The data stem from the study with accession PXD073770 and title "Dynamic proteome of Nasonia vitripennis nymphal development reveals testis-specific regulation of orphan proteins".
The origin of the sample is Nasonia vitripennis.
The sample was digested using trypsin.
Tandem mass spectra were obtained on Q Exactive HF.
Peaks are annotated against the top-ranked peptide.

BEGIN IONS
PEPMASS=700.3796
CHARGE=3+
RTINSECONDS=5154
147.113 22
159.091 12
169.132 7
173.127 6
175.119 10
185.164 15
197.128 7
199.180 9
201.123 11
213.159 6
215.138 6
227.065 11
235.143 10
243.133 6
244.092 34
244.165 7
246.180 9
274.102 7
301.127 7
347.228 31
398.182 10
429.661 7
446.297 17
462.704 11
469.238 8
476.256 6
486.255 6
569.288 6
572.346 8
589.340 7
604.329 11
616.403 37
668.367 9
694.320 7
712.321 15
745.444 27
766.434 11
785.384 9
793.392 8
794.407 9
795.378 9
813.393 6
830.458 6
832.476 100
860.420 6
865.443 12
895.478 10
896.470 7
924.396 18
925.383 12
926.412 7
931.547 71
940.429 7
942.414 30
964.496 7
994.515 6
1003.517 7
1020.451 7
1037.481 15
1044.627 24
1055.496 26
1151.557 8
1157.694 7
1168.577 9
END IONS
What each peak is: y1 (147.113) | internal VT-28 (173.127) | internal LV-28 (185.164) | internal VT (201.123) | internal LV (213.159) | y4-17^2 (215.138) | b2-17 (227.065) | internal EL (243.133) | b2 (244.092) | y2 (246.180) | internal SEG (274.102) | y3 (347.228) | y4 (446.297) | y6 (616.403) | b7-18 (694.320) | b7 (712.321) | y7 (745.444) | y8 (832.476) | b9-18 (924.396) | b9-17 (925.383) | y9 (931.547) | b9 (942.414) | b10-18 (1037.481) | y10 (1044.627) | b10 (1055.496) | b11-17 (1151.557) | b11 (1168.577)
Best hit: DQTGPNVTELLVSEGLVTVK (confidence 99%)
Molecular formula: C91H155N23O33 | Bond coverage: 12 of 19 | Measured neutral mass: 2098.117 Da | Order taken from the database: D1-Q2, T3-V7, T8-E9, G15-L16